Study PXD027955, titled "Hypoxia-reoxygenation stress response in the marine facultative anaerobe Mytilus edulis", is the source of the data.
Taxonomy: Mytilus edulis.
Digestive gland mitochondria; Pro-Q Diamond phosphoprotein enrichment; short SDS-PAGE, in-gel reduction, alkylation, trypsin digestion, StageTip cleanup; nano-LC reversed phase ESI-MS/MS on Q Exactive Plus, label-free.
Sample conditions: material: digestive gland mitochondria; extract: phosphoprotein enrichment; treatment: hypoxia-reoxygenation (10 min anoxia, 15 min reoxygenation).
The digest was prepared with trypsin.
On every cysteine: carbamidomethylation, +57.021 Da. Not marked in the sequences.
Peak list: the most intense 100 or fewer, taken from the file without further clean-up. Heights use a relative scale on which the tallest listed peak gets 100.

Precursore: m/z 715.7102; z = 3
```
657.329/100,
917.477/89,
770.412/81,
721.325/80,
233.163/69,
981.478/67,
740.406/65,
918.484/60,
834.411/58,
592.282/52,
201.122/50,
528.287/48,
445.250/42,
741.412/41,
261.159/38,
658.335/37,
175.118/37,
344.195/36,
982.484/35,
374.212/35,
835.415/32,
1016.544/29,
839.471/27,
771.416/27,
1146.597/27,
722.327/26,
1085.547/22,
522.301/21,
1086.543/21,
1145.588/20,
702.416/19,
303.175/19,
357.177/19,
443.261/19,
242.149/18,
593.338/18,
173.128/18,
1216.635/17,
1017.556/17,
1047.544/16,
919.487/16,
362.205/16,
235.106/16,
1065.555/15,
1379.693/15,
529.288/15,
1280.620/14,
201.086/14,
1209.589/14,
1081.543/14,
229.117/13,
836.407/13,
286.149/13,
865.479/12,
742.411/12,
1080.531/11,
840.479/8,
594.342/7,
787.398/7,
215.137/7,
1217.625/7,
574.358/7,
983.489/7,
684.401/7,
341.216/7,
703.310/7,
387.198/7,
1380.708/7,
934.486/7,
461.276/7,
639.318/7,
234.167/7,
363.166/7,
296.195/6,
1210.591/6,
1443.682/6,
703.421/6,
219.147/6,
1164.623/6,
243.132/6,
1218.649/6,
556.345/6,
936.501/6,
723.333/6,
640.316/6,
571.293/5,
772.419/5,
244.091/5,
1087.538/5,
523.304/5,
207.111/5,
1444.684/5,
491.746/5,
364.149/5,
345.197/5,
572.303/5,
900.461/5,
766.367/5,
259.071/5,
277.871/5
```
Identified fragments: 175.12 y1+ +R, 303.18 y2+ +Q, 374.21 y3+ +A, 445.25 y4+ +A, 592.28 y5+ +M[+15.9949], 721.33 y6+ +E, 834.41 y7+ +L, 981.48 y8+ +F, 1080.53 y9+ +V, 1209.59 y10+ +E, 1280.62 y11+ +A, 1443.68 y12+ +Y, 261.16 b2+ +FL, 362.21 b3+ +T, 461.28 b4+ +V, 574.36 b5+ +L, 702.42 b6+ +Q, 865.48 b7+ +Y, 936.50 b8+ +A, 1065.56 b9+ +E, 1164.62 b10+ +V, 286.15 y2-NH3+, 528.29 y5-CH4SO+, 657.33 y6-CH4SO+, 703.31 y6-H2O+, 770.41 y7-CH4SO+, 917.48 y8-CH4SO+, 1016.54 y9-CH4SO+, 1145.59 y10-CH4SO+, 1379.69 y12-CH4SO+, 344.20 b3-H2O+, 443.26 b4-H2O+, 556.35 b5-H2O+, 684.40 b6-H2O+, 1047.54 b9-H2O+, 233.16 a2+, 173.13 int(TV-CO), 201.09 int(AE), 201.12 int(TV), 207.11 int(YA-CO), 215.14 int(LT), 229.12 int(EV), 235.11 int(YA), 242.15 int(LQ), 243.13 int(LE), 341.22 int(VLQ), 363.17 int(QYA), 364.15 int(YAE), 234.17 a2+ isotope, 345.20 b3-H2O+ isotope, 529.29 y5-CH4SO+ isotope, 658.34 y6-CH4SO+ isotope, 703.42 b6+ isotope, 722.33 y6+ isotope, 723.33 y6+ 2nd isotope, 771.42 y7-CH4SO+ isotope, 772.42 y7-CH4SO+ 2nd isotope, 835.42 y7+ isotope, 918.48 y8-CH4SO+ isotope, 919.49 y8-CH4SO+ 2nd isotope, 982.48 y8+ isotope, 983.49 y8+ 2nd isotope, 1017.56 y9-CH4SO+ isotope, 1081.54 y9+ isotope, 1146.60 y10-CH4SO+ isotope, 1210.59 y10+ isotope, 1380.71 y12-CH4SO+ isotope, 1444.68 y12+ isotope
Candidate: FLTVLQYAEVFLEM[+15.9949]AAQR - fairly confident, 90%
Modifications: oxidation on M14; Molecular formula: C99H153N23O28S; Precursor error: +5.2 ppm; Source protein: Peroxisomal membrane protein PEX16 (MEDL_2328, A0A8S3PVE6); Residues: 90-107; Neutral mass: 2144.109 Da; Order not fixed by the main ion series: F1-L2